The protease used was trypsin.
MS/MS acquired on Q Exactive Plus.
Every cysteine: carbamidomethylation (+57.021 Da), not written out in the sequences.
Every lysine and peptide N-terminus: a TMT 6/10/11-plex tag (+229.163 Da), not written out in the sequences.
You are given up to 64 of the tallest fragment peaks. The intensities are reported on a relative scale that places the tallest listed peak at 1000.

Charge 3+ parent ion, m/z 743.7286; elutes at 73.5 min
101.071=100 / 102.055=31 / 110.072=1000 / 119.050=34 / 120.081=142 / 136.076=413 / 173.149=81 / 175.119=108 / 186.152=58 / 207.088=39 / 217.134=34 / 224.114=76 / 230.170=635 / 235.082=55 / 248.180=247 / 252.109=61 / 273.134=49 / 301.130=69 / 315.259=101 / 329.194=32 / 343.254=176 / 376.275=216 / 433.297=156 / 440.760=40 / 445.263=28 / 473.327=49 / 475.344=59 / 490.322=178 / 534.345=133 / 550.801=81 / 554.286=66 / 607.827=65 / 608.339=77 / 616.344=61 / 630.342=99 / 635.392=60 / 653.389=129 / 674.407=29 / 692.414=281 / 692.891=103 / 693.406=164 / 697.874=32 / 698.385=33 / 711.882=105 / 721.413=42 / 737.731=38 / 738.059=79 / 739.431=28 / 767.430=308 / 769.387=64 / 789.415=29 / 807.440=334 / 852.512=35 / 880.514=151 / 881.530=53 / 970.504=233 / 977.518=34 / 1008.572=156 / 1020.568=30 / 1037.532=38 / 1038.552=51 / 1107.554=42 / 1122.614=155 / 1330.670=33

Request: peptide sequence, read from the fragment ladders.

The precursor, m/z 743.7286 with charge state 3+, has neutral mass 2228.164 Da.

The y series goes from the C-terminus, and its starting value is water plus a proton (19.018):
y1 376.275: +357.257 = K(+229.16)
y2 433.297: +57.022 = G
y3 534.345: +101.048 = T
y4 635.392: +101.047 = T
y5 692.414: +57.022 = G
y6 807.440: +115.026 = D
y7 970.504: +163.064 = Y
y8 1107.554: +137.050 = H
From the last y ion up to MH+: 1121.62 = residues not identified by this step

b ladder, starting at 1.007 for a proton, read from the N-terminus:
b1 343.254: +342.247 = L/I with the terminal +229.16
b2 490.322: +147.068 = F
b3 653.389: +163.067 = Y
b4 767.430: +114.041 = N
b5 880.514: +113.084 = L/I
b6 1008.572: +128.058 = Q
b7 1122.614: +114.042 = N

The spectrum is assigned to IFYNLQNHYDGTTGK, calculated mass 2228.163 Da. Caveat: nothing in these steps tells L from I.

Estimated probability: 99%
Labelled peaks: immonium H at 110.072; intact tag at 230.170; immonium Y at 136.076; y6 at 807.440; b4 at 767.430; y5 at 692.414; y7 at 970.504; y1 at 376.275; b2 at 490.322; b1 at 343.254; y2 at 433.297; b6 at 1008.572; b7 at 1122.614; b5 at 880.514; immonium F at 120.081; y3 at 534.345; b3 at 653.389; a1 at 315.259; immonium Q at 101.071; b8²⁺ at 630.342; p-NH3³⁺ at 738.059; NH-CO internal at 224.114; HY internal at 301.130; y8²⁺ at 554.286; b10²⁺ at 769.387; NH internal at 252.109; y4 at 635.392; HY-CO internal at 273.134; y8 at 1107.554; p-H2O³⁺ at 737.731; a5 at 852.512; y5-H2O at 674.407; a4 at 739.431